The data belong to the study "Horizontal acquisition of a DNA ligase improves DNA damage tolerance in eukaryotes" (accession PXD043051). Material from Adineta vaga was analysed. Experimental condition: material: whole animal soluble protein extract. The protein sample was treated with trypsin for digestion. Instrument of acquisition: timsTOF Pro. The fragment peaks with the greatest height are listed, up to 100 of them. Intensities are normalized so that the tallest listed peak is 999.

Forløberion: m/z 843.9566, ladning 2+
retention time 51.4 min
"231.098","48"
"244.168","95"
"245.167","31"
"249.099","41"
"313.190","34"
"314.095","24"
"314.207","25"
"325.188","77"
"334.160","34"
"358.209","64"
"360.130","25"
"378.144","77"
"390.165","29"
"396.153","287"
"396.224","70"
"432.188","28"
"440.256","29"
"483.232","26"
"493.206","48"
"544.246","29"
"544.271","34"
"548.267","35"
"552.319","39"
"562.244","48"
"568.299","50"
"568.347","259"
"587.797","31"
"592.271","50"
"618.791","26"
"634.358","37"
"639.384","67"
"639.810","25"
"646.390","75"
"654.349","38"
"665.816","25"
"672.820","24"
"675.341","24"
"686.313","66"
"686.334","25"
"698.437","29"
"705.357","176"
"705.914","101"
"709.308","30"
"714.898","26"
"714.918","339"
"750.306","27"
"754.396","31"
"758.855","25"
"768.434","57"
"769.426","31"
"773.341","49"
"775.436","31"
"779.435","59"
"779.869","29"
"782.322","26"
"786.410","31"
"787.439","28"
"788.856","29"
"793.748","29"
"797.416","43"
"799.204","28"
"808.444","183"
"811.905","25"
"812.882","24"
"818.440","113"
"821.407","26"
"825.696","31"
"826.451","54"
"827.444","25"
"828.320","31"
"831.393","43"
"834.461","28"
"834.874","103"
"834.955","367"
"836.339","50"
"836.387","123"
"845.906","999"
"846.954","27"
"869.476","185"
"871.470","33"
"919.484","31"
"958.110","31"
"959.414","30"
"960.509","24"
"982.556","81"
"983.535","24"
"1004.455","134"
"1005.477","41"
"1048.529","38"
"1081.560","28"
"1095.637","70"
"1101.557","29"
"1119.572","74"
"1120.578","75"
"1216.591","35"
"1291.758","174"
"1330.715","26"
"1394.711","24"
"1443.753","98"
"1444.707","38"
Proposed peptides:
* EEHPVLLTEAPLNPK: leaning
* EEHPVLITEAPLNPK: doubtful
Mass alone cannot separate the I and L versions.
Observed mass: 1685.899 Da
Annotation for the leading candidate: 834.955 is parent-H2O 2+ | 714.918 is y13 2+ | 396.153 is b3 | 568.347 is y5 | 869.476 is y8 | 705.357 is b6 | 1291.758 is y12 | 818.440 is b7 | 705.914 is y13-H2O 2+ | 1443.753 is b13 | 244.168 is y2 | 982.556 is y9 | 378.144 is b3-H2O | 325.188 is int. PLN | 646.390 is y12 2+ | 1120.578 is b10 isotope | 1119.572 is b10 | 1095.637 is y10 | 396.224 is int. APLN | 639.384 is y6 | 358.209 is y3 | 779.435 is y14 2+ | 768.434 is y7 | 592.271 is b5 | 231.098 is a2 | 493.206 is b4 | 1048.529 is b9 | 919.484 is b8 | 1101.557 is b10-H2O